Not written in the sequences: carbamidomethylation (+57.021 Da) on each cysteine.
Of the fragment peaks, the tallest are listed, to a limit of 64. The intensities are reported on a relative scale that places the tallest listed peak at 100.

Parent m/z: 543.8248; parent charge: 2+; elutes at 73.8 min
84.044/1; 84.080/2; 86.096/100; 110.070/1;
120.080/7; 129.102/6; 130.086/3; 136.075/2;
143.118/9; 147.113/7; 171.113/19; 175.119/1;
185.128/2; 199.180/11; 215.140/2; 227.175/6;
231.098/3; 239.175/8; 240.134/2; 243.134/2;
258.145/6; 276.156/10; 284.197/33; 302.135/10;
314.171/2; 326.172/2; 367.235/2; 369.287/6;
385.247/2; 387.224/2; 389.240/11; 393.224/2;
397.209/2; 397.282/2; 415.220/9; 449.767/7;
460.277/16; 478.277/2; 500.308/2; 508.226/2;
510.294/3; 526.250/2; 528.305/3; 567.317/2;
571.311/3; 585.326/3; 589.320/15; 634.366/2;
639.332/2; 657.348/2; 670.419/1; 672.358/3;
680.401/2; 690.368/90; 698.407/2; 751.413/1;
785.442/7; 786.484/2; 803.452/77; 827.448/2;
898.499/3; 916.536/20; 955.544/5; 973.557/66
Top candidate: LGLLTEALEK
Reliability: firm
Alternative assignments: n/a
Modified residues: none
Cleavages seen: 9 of 9
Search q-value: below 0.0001
Protein: Microtubule-binding protein (TGME49_249990, A0A125YQ73)
Taxon: Toxoplasma gondii
Observed mass: 1085.635 Da
Stretches of unproven order: none
Ions assigned: 84.044 immonium E-H2O; 84.080 immonium K-NH3; 86.096 immonium L/I; 129.102 y1-H2O+; 130.086 y1-NH3+; 143.118 a2+; 147.113 y1+; 171.113 b2+; 185.128 int. AL; 199.180 int. LL-CO; 215.140 int. LT; 227.175 int. LL; 231.098 int. TE; 243.134 int. LE; 258.145 y2-H2O+; 276.156 y2+; 284.197 b3+; 302.135 int. TEA; 314.171 int. EAL; 369.287 a4+; 385.247 int. GLLT; 389.240 y3+; 393.224 y7-H2O++; 397.282 b4+; 415.220 int. LTEA; 449.767 y8-H2O++; 460.277 y4+; 478.277 y9-H2O++; 571.311 y5-H2O+; 589.320 y5+; 670.419 a7+; 672.358 y6-H2O+; 680.401 b7-H2O+; 690.368 y6+; 698.407 b7+; 785.442 y7-H2O+; 803.452 y7+; 916.536 y8+; 955.544 y9-H2O+; 973.557 y9+

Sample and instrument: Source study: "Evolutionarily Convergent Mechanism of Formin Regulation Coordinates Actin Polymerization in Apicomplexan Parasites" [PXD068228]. The sample under study is from Toxoplasma gondii ME49. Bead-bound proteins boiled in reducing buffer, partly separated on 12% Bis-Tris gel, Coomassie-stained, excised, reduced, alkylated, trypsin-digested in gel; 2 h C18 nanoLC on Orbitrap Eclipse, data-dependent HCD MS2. Sample details: strain: ME49; extract: in-gel tryptic digest. Proteins were digested with trypsin. Acquired on Orbitrap Eclipse.